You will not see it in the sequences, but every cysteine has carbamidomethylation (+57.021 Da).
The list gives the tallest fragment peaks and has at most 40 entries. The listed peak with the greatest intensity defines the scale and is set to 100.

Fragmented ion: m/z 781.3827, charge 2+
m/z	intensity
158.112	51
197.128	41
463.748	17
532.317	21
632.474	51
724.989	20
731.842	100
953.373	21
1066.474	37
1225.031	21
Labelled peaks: 731.84: y12 2+; 197.13: b2; 1066.47: y9; 953.37: y8
Best hit: VPLWLQSSEDMEK (confidence 0.90)
Modifications: none
Chemical formula: C69H108N16O23S
Theoretical neutral mass: 1560.7494 Da
Error: +0.9 ppm
Matched intensity: 52%
From protein: Oxysterol-binding protein-related protein 3 (OSBPL3, Q9H4L5)
Residues: 209-221
Precursor neutral mass: 1560.751 Da
Order taken from the database: L3-W4, Q6-K13

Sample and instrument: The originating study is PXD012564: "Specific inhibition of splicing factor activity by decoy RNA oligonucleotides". Species of origin: Homo sapiens. Experimental condition: strain: HEK293; material: nuclear extract; extract: biotinylated RNA oligonucleotide pull-down. Digestion was done with trypsin. Note that the instrument was Q Exactive. The software merged each recognised isotope cluster into one peak at charge 1.